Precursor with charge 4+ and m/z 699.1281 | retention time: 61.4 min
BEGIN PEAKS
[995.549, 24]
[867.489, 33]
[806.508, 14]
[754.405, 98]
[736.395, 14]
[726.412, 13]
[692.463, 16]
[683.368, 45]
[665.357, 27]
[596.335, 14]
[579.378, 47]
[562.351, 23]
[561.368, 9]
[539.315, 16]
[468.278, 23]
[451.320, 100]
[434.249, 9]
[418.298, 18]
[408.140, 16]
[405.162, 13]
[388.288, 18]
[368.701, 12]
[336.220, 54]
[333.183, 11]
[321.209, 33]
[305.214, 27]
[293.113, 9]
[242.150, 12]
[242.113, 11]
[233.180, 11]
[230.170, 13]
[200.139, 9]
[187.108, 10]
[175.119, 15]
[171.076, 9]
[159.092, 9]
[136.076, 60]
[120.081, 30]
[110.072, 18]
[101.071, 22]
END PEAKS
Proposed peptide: [TMTpro]-YAGSALQYEDVSTAVQNLQK[TMTpro]
Match confidence: 99%
Other contenders: none found
Modified residues: a TMTpro tag on the N-terminus and a TMTpro tag on K20
Chemical formula: C111[13C]14H199N27[15N]4O40
Calculated monoisotopic mass: 2792.4842 Da
Precursor error: -0.3 ppm
Intensity explained: 70%
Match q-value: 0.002
Protein: Vacuolar protein sorting-associated protein VTA1 homolog (VTA1, Q9NP79)
Location: 278-297
Protein's organism: Homo sapiens
Residues the ladder does not order: Y8-Q16
Annotated peaks:
y1	451.320
b5	754.405
immonium Y	136.076
y2	579.378
b4	683.368
b6	867.489
tag ion	305.214
b4-H2O	665.357
b7	995.549
b1	468.278
y2-NH3	562.351
immonium Q	101.071
int. YED	408.140
y3	692.463
b2	539.315
b3	596.335
y4	806.508
b5-H2O	736.395
a5	726.412
int. LQ	242.150
int. VS	187.108
y2-H2O	561.368
int. YE	293.113

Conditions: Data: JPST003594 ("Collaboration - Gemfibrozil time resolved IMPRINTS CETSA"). Source species: Homo sapiens. Conditions of this sample: strain: PC3; fraction: 12. The protease here was trypsin. MS2 spectra: HCD, acquired on Q Exactive.